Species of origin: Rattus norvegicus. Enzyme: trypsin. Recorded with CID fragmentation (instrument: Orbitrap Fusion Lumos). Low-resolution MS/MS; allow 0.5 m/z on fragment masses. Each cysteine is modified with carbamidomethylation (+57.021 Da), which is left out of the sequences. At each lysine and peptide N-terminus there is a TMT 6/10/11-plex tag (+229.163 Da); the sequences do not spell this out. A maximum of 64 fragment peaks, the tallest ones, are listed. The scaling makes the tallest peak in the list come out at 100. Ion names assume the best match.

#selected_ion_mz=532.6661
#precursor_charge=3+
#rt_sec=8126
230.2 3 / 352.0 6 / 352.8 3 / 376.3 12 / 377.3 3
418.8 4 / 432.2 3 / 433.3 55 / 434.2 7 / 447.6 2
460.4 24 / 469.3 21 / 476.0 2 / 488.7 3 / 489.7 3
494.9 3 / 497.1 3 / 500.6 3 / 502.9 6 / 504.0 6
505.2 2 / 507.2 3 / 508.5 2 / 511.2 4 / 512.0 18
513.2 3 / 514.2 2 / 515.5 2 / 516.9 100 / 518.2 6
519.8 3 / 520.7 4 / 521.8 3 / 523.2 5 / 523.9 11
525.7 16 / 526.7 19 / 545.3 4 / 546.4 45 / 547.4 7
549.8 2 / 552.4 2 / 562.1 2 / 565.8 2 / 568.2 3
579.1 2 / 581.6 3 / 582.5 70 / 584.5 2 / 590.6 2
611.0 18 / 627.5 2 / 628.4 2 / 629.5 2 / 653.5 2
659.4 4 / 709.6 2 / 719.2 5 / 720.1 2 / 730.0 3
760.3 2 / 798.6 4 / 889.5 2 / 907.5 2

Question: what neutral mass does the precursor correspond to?
The value is 1594.976 Da, the product of (m/z − 1.00728) and 3.

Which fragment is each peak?
376.3 -> y1, 377.3 -> y1 M+1, 418.8 -> b5^2, 433.3 -> y2, 434.2 -> y2 M+1, 460.4 -> b6-H2O^2, 469.3 -> b6^2, 516.9 -> b7-H2O^2, 525.7 -> b7^2, 526.7 -> prec-H2O^3, 546.4 -> y3, 547.4 -> y3 M+1, 582.5 -> b8^2, 611.0 -> b9^2 or y9-H2O^2, 659.4 -> y4, 889.5 -> y6

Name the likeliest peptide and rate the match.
{"QHVIETLIGK": "almost certain, 99%"}

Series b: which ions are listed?
b5, b6, b7 and b8.

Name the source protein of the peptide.
T-complex protein 1 subunit epsilon (Cct5, Q68FQ0), residues 504 to 513.

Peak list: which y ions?
y1, y2, y3, y4 and y6.